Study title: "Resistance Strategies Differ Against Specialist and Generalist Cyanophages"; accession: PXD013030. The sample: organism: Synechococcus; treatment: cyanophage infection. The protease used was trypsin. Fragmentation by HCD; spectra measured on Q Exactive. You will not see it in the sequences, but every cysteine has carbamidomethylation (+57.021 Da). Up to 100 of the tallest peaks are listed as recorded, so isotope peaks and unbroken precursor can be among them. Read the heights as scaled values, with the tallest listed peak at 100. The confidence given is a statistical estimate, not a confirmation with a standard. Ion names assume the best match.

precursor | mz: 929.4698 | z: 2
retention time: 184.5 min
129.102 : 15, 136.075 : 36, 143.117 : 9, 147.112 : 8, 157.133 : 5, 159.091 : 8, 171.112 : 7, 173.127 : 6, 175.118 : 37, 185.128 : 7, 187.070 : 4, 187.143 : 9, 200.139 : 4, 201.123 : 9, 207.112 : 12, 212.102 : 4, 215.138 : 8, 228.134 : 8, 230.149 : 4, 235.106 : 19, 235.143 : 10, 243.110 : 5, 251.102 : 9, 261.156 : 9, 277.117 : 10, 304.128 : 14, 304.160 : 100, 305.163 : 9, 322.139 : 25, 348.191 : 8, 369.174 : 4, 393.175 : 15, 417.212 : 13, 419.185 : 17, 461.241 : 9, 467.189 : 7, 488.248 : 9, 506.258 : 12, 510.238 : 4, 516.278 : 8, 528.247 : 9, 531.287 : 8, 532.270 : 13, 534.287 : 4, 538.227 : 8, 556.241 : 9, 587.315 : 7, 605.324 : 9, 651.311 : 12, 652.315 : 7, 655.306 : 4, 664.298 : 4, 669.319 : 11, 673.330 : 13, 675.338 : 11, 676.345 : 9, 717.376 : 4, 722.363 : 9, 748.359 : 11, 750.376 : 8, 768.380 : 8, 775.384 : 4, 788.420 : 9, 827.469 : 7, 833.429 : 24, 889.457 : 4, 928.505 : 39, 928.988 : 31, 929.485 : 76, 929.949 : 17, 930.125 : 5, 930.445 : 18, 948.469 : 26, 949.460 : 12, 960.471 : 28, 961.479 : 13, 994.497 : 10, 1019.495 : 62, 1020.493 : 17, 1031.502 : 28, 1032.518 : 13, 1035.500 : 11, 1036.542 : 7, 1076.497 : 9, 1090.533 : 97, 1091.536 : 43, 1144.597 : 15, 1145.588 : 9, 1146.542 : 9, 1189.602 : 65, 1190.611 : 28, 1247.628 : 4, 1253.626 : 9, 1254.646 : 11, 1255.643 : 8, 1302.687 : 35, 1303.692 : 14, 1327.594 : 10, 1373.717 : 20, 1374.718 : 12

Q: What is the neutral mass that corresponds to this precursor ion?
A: M = (m/z − 1.00728) × 2 = 1856.925 Da.

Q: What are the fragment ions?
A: 175.118 (y1 +R); 304.160 (y2 +E); 419.185 (y3 +N(+0.98)); 532.270 (y4 +L); 833.429 (y7 +STI); 948.469 (y8 +D); 1019.495 (y9 +A); 1090.533 (y10 +A); 1189.602 (y11 +V); 1302.687 (y12 +L); 1373.717 (y13 +A); 235.106 (b2 +YA); 322.139 (b3 +S); 556.241 (b5 +YA); 669.319 (b6 +L); 768.380 (b7 +V); 304.128 (b3-H2O); 467.189 (b4-H2O); 538.227 (b5-H2O); 651.311 (b6-H2O); 750.376 (b7-H2O); 207.112 (a2); 528.247 (a5); 143.117 (VA-CO internal); 157.133 (AL-CO internal); 171.112 (VA internal); 185.128 (AL internal); 187.070 (AD internal); 187.143 (TI-CO internal); 215.138 (TI internal); 251.102 (SY internal); 348.191 (YAL internal); 393.175 (ASYA internal); 136.075 (Imm-Y); 305.163 (y2 iso1); 652.315 (b6-H2O iso1); 1020.493 (y9 iso1); 1091.536 (y10 iso1); 1190.611 (y11 iso1); 1303.692 (y12 iso1); 1374.718 (y13 iso1)

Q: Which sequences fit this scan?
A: YASYALVAADSTILN(+0.98)ER (confidence 99%)

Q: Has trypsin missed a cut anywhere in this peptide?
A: There are none.